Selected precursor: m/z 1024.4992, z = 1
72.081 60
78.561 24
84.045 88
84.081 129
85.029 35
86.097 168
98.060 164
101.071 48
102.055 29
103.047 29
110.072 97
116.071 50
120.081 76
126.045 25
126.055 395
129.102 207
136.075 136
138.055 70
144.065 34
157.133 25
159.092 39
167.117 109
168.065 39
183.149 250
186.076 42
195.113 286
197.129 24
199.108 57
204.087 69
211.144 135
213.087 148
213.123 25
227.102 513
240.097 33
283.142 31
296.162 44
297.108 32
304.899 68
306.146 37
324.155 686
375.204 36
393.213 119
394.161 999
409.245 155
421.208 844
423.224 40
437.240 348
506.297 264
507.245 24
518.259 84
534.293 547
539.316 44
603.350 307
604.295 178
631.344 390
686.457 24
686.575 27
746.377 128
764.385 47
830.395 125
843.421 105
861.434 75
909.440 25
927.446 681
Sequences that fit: {"PPPEPIPDY": "95%"}
Mods: none
Chemical formula: C49H69N9O15
Matched intensity: 74%
Bonds covered: 7 of 8
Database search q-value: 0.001
Taxon: Hermetia illucens
Neutral mass: 1023.492 Da
Marked peaks: 297.108 (y2 +DY) | 394.161 (y3 +P) | 507.245 (y4 +I) | 604.295 (y5 +P) | 830.395 (y7 +PE) | 927.446 (y8 +P) | 195.113 (b2 +PP) | 421.208 (b4 +PE) | 518.259 (b5 +P) | 631.344 (b6 +I) | 843.421 (b8 +PD) | 909.440 (y8-H2O) | 167.117 (a2) | 393.213 (a4) | 603.350 (a6) | 183.149 (internal PI-CO) | 199.108 (internal PE-CO) | 211.144 (internal PI) | 213.087 (internal PD) | 227.102 (internal PE) | 306.146 (internal PPE-H2O) | 324.155 (internal PPE) | 423.224 (internal PIPD) | 437.240 (internal PEPI) | 534.293 (internal PPEPI) | 84.045 (E-H2O immonium) | 86.097 (L/I immonium) | 102.055 (E immonium) | 136.075 (Y immonium)

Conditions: The sample under study is from Hermetia illucens. Experimental condition: material: whole larvae; time: fifth-instar larvae, 24 h after challenge; treatment: untreated control; extract: 8 M urea lysate, ultrafiltration filtrate (peptides). Enzyme field: none; sample not digested. Fragmentation was carried out by HCD, with Q Exactive HF-X as the instrument.